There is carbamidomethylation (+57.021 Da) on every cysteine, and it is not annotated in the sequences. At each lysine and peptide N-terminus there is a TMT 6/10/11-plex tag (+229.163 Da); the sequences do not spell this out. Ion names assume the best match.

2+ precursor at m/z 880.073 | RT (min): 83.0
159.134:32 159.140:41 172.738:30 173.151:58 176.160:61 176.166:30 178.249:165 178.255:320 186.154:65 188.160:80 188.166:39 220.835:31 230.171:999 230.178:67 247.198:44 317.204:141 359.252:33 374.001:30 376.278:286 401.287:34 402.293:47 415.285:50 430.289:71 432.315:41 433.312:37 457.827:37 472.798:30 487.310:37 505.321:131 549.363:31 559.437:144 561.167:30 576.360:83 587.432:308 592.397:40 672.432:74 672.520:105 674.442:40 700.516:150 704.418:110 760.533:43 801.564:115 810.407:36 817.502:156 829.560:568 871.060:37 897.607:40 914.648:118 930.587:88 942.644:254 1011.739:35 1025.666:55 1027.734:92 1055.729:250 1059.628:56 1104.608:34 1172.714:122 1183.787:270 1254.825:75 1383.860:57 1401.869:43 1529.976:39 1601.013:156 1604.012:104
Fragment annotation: 376.278 (y1), 505.321 (y2), 576.360 (y3), 704.418 (y4), 817.502 (y5), 930.587 (y6), 1059.628 (y7), 1172.714 (y8), 587.432 (b1), 700.516 (b2), 829.560 (b3), 942.644 (b4), 1055.729 (b5), 1183.787 (b6), 592.397 (b6++), 1254.825 (b7), 1383.860 (b8), 359.252 (y1-NH3), 487.310 (y2-H2O), 559.437 (a1), 672.520 (a2), 801.564 (a3), 914.648 (a4), 1027.734 (a5), 871.060 (parent-H2O++), 230.171 (intact tag)
Best hit: KLEILQAEK (99%)
Chemical formula: C72[13C]12H146N15[15N]3O21 | Monoisotopic mass: 1758.1224 Da | Share of listed intensity explained: 67% | Protein match: Superoxide dismutase (Dhaf_1236, B8G178) | Position in protein: 135-143 | Protein's organism: Desulfitobacterium hafniense | Order not shown by the fragments: none

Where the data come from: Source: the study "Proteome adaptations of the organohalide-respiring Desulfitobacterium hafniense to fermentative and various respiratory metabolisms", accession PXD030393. Origin (species): Desulfitobacterium hafniense DCB-2. Recorded for this sample: strain: DCB-2; material: cells; extract: OFF-Gel peptide fraction; fraction: 07. Digested with trypsin. Acquisition details: instrument Orbitrap Fusion Lumos, fragmentation HCD.